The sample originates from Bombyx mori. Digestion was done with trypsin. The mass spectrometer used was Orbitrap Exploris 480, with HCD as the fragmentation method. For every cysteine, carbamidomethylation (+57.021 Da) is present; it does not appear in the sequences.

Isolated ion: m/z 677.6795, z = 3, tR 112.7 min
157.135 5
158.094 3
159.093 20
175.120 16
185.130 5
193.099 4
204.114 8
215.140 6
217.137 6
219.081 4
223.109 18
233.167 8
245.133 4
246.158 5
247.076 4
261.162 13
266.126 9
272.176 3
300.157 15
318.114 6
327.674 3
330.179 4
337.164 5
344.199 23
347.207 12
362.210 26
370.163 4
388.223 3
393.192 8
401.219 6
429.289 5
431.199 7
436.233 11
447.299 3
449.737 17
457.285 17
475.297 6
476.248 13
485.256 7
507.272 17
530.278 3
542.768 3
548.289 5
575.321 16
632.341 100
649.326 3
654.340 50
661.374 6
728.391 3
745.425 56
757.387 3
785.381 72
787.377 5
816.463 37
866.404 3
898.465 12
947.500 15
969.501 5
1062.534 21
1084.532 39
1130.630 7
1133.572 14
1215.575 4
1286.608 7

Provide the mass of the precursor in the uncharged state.
2030.017 Da, which is the difference m/z − 1.00728 multiplied by 3.

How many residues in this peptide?
Peptide length = 19 residues.

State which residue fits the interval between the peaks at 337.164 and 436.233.
With a residue mass of 99.068, valine (V) matches the gap of 99.069.

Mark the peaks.
y6 = 632.341 | b7 = 785.381 | y7 = 745.425 | b6 = 654.340 | b10 = 1084.532 | y8 = 816.463 | y10 = 1062.534 | b8++ = 449.737 | b5 = 507.272 | y1 = 175.120 | y5 = 575.321 | y9 = 947.500 | LAD internal = 300.157 | y11 = 1133.572 | y4 = 476.248 | b8 = 898.465 | y3 = 347.207 | b4 = 436.233 | b2 = 266.126 | b7++ = 393.192 | MLAD internal = 431.199 | b12 = 1286.608 | b9++ = 485.256 | ADM internal = 318.114 | b9 = 969.501 | b3 = 337.164 | LA internal = 185.130 | LA-CO internal = 157.135 | y2 = 246.158 | DM-CO internal = 219.081 | y3-NH3 = 330.179 | b5-H2O++ = 245.133 | DM internal = 247.076 | b11 = 1215.575 | b10++ = 542.768 | b6++ = 327.674 | a7 = 757.387 | y1-NH3 = 158.094

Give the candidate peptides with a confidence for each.
1. HQAVAFMLADMAIGVETAR (prob. 99%)

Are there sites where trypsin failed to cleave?
Missed cleavages: none.

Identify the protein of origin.
Medium-chain specific acyl-CoA dehydrogenase, mitochondrial (A0A8R2APE9), residues 316 to 334 (other genes whose proteins hold it: 3).

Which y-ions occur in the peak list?
y1, y2, y3, y4, y5, y6, y7, y8, y9, y10 and y11.

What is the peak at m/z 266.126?
You are looking at b2 at m/z 266.126, which corresponds to the first 2 residues (HQ), charge 1+.